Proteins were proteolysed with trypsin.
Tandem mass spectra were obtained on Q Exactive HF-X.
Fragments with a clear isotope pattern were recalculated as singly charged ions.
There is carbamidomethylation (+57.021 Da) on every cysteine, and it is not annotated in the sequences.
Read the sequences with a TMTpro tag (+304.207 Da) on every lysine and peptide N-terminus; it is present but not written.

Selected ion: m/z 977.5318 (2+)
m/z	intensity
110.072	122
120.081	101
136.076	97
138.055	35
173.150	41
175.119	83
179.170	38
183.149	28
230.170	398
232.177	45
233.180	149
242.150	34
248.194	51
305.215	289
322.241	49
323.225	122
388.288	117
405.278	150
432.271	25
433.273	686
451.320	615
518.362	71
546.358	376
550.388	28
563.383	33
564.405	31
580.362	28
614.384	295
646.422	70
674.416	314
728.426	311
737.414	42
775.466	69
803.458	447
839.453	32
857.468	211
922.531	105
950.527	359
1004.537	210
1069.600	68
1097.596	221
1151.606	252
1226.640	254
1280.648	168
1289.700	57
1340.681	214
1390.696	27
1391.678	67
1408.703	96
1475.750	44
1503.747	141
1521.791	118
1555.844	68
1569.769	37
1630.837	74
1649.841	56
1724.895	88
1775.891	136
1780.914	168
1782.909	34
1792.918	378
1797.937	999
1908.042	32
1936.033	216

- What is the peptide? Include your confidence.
  QLQEFFENYK
ID confidence: very strong

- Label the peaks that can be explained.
  b1 at 433.273, y1 at 451.320, b4 at 803.458, b2 at 546.358, b5 at 950.527, b3 at 674.416, y3 at 728.426, y2 at 614.384, cleaved tag at 305.215, b7 at 1226.640, y6 at 1151.606, b6 at 1097.596, b8 at 1340.681, y4 at 857.468, y5 at 1004.537, y7 at 1280.648, a1 at 405.278, b9 at 1503.747, y9 at 1521.791, a5 at 922.531, immonium F at 120.081, immonium Y at 136.076, y8 at 1408.703, a2 at 518.362, a3 at 646.422, a4 at 775.466, a6 at 1069.600, y8-NH3 at 1391.678, a9 at 1475.750, LQ internal at 242.150, y4-H2O at 839.453, y8-H2O at 1390.696

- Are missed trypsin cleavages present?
  No, none.